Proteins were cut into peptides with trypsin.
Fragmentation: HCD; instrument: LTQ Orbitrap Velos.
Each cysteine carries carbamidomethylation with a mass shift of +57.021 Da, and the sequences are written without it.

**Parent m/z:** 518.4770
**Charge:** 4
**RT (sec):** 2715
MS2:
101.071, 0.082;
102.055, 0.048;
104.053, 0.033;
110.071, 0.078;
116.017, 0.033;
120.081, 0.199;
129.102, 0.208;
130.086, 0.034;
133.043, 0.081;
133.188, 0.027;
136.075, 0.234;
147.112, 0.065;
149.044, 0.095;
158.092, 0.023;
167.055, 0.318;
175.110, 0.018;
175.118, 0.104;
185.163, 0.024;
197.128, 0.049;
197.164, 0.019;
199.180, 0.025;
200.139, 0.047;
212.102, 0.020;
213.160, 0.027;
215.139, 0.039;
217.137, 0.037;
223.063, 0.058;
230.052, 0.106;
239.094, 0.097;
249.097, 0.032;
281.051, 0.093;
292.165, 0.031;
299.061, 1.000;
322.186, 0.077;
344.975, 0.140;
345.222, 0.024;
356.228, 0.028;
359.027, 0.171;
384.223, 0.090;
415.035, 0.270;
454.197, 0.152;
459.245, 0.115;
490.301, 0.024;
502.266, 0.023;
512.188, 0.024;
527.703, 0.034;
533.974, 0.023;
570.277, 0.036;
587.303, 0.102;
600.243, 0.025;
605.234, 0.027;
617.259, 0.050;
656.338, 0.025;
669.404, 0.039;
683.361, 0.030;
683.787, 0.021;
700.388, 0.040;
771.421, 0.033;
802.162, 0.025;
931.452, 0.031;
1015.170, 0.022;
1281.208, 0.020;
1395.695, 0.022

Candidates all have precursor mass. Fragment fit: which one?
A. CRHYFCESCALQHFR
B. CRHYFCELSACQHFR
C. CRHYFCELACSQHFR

A, which is CRHYFCESCALQHFR. Matching b and y ions: 9 for A, 6 for B and 6 for C.

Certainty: 0.99
Fragment annotation: 101.07 [imm(Q)]; 102.06 [imm(E)]; 110.07 [imm(H)]; 120.08 [imm(F)]; 133.04 [a1]; 136.08 [imm(Y)]; 158.09 [y1-NH3]; 175.12 [y1]; 322.19 [y2]; 454.20 [b3]; 459.25 [y3]; 570.28 [y4-NH3]; 587.30 [y4]; 617.26 [b4]; 683.36 [y5-NH3]; 700.39 [y5]; 771.42 [y6]; 931.45 [y7]